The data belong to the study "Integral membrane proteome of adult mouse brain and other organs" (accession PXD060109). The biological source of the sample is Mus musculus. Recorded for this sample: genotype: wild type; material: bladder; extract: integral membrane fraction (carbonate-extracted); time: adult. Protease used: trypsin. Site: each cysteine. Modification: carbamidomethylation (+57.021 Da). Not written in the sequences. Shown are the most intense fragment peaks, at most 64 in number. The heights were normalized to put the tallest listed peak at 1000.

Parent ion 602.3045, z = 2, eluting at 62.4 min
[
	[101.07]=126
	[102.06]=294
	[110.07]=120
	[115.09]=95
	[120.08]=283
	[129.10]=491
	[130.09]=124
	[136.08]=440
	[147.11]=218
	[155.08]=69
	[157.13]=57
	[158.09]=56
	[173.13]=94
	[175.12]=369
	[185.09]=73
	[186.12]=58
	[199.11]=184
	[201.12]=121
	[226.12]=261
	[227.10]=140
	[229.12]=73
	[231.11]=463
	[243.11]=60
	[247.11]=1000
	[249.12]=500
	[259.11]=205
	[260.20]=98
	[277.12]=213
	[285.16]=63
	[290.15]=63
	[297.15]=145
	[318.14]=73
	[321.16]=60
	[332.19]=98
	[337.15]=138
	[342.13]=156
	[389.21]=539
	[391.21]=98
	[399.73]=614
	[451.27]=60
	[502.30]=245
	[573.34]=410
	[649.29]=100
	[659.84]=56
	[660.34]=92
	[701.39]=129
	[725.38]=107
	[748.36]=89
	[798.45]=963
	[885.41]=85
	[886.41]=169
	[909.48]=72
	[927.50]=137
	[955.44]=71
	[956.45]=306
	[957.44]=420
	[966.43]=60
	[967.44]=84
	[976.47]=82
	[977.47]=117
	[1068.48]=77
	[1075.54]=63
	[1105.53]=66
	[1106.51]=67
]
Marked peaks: 147.11 y1, 332.19 y4, 389.21 y5, 502.30 y6, 573.34 y7, 701.39 y8, 798.45 y9, 399.73 y9^2, 927.50 y10, 277.12 b2, 129.10 y1-H2O, 130.09 y1-NH3, 201.12 y2-NH3, 391.21 y9-NH3^2, 909.48 y10-H2O, 259.11 b2-H2O, 102.06 a1, 249.12 a2, 199.11 internal EP-CO, 226.12 internal PQ, 227.10 internal EP, 243.11 internal GGGA, 285.16 internal IGGG, 297.15 internal PQA, 101.07 imm(Q), 120.08 imm(F)
Proposed peptide: EFEPQAIGGGAK
How sure: 99%
Lower-ranked matches: none close
Modified residues: none; Elemental formula: C53H82N14O18; Mass error: +1.1 ppm; Cleavages seen: 8 of 11; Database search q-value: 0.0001; Taxon: Mus musculus; Neutral mass: 1202.594 Da